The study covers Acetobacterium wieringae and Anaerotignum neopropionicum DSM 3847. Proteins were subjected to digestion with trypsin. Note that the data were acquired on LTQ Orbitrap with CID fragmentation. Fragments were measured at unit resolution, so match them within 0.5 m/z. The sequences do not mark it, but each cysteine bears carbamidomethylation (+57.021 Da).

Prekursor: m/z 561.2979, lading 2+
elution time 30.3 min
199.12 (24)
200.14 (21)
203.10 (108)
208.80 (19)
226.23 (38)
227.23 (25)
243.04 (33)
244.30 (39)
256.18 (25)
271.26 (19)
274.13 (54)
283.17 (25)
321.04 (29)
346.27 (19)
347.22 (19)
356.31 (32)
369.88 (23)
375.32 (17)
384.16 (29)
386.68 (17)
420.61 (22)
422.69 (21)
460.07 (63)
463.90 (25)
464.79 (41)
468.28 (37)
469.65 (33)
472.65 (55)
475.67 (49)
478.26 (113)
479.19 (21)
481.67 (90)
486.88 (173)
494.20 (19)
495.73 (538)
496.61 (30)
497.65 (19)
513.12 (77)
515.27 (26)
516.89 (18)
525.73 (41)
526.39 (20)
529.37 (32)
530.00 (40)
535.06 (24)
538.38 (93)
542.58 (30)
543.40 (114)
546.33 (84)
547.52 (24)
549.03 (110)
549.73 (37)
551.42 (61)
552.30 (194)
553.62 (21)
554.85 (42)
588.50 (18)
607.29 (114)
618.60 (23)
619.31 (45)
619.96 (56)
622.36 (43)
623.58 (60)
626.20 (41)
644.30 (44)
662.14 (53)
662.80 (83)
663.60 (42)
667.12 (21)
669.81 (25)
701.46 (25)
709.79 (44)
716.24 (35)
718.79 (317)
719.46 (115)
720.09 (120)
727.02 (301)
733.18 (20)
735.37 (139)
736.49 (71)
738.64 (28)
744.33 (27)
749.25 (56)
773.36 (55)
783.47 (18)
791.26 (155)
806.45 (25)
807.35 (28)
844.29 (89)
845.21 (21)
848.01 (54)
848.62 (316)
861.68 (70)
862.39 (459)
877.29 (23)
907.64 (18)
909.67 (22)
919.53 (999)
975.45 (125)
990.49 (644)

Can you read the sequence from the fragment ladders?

Taking the precursor at m/z 561.2979 with its charge of 2+, we get a neutral mass of 1120.581 Da.

y series, C-terminal end first, starting from the mass of water plus a proton (19.018):
y2 203.10: +184.08 = a gap, perhaps A + L/I, or P + S
y3 274.13: +71.03 = A
y5 515.27: +241.14 = a gap, perhaps K/Q + L/I
y6 644.30: +129.03 = E
From the last y ion up to MH+: 477.29 = a gap, left open

b fragments, read from the N-terminus, starting with one proton (1.007):
b? 478.26: +477.25 = a gap, left open
b? 607.29: +129.03 = E
b? 735.37: +128.08 = K/Q
b? 848.62: +113.25 = L/I
b? 919.53: +70.91 = A
b? 990.49: +70.96 = A
From: last b ion; to: whole peptide (MH+ - H2O); difference: 113.09 = L/I

The steps fix <477.25>E(K/Q)LAAL, where a mass stands for residues that they leave open. Any L could be I.

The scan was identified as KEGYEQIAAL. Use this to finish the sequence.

KEGY weighs 477.222, for the gap of 477.25.
The peptide's calculated mass is 1120.576 Da.

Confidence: near certain
Ions assigned:
203.10 → y2
256.18 → y3-H2O
274.13 → y3
478.26 → b4
479.19 → b4 M+1
495.73 → b9(2+)
515.27 → y5
552.30 → p-H2O(2+)
607.29 → b5
644.30 → y6
735.37 → b6
736.49 → b6 M+1
848.62 → b7
919.53 → b8
975.45 → y9-H2O
990.49 → b9